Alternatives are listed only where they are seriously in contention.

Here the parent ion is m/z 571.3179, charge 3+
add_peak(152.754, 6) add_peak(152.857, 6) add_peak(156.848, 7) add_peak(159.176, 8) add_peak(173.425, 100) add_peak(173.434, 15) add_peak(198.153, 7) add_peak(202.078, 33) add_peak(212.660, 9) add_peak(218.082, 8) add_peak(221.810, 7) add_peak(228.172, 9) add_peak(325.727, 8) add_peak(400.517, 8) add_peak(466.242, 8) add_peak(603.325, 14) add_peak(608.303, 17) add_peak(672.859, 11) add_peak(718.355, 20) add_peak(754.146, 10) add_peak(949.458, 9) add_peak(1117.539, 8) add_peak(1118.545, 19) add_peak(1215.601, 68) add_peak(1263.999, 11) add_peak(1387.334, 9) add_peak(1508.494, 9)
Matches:
#1 LGVVKPGLTEDELWR, 90%
PTMs: none
Theoretical neutral mass: 1710.9305 Da
Mass error: +0.8 ppm
Intensity explained: 31%
Bond coverage: 4 of 14
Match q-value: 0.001
Order taken from the database: L1-K5, G7-E10, E12-R15
Fragment annotation: 603.33 y4+; 608.30 y10++; 718.36 y5+; 1118.55 y9+; 1215.60 y10+

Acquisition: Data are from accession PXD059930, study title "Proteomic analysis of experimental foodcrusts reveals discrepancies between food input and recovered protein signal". The protease used was trypsin. Fragmentation by HCD; spectra measured on Orbitrap Fusion.